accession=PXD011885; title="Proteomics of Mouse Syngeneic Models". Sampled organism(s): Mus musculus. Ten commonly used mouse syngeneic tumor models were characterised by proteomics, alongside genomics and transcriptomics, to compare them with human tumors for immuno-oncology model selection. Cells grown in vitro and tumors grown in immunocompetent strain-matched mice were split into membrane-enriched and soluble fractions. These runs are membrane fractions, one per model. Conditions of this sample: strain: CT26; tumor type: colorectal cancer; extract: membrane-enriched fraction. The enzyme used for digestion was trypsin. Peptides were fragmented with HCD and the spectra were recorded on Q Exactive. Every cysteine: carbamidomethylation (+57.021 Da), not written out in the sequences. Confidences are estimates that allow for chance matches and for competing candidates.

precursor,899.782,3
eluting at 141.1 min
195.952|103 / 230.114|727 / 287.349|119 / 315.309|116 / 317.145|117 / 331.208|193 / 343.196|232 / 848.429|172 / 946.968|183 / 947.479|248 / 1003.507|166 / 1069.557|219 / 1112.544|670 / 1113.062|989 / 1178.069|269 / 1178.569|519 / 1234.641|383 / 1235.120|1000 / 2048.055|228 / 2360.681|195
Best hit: TQLMSMLMMNLESRPVIFEDVGR [fairly confident]
Protein: Mitochondrial-processing peptidase subunit alpha (Pmpca, Q9DC61); Taxon: Mus musculus; Residues the ladder does not order: T1-Q2, S5-M6, M8-D20, V21-R23
Fragment assignments:
230.11,b2
331.21,y3
343.20,b3
946.97,y16^2
1003.51,y17^2
1112.54,y19^2
1178.07,y20^2
1178.57,y20^2 13C